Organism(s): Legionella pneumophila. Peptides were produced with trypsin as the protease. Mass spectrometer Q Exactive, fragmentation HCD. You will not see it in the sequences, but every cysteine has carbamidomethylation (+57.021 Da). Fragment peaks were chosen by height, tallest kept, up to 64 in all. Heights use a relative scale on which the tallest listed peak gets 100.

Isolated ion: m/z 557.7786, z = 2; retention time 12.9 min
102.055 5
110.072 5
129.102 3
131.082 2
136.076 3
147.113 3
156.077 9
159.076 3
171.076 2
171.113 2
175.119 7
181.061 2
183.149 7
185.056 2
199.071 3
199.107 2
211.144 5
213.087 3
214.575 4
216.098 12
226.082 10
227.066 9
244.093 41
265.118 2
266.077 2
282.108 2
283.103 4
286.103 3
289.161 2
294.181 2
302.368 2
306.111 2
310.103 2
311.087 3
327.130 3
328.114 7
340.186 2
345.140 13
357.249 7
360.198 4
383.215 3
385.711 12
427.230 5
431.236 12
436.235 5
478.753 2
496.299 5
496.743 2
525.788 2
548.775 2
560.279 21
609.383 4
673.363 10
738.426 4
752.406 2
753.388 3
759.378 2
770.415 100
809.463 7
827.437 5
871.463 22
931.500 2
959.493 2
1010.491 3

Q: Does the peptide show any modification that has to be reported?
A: No modification to report.

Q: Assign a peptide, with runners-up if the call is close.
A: NETPIEAANR [confident]

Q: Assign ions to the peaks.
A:
- E immonium, 102.055
- int(TP-CO), 171.113
- y1, 175.119
- int(PI-CO), 183.149
- int(TP), 199.107
- int(PI), 211.144
- a2, 216.098
- b2-H2O, 226.082
- b2-NH3, 227.066
- b2, 244.093
- y2, 289.161
- b3-H2O, 327.130
- b3-NH3, 328.114
- int(PIE), 340.186
- b3, 345.140
- y3, 360.198
- y7^2, 385.711
- y8-H2O^2, 427.230
- y4, 431.236
- y8^2, 436.235
- precursor-H2O^2, 548.775
- y5, 560.279
- y6, 673.363
- y7-H2O, 752.406
- y7-NH3, 753.388
- y7, 770.415
- y8, 871.463

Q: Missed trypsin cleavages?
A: No missed sites.

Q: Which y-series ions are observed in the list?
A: y1, y2, y3, y4, y5, y6, y7 and y8.

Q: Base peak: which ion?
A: For m/z 770.415, the assignment is y7: the last 7 residues (PIEAANR), charge 1+.

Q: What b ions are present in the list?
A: b2 and b3.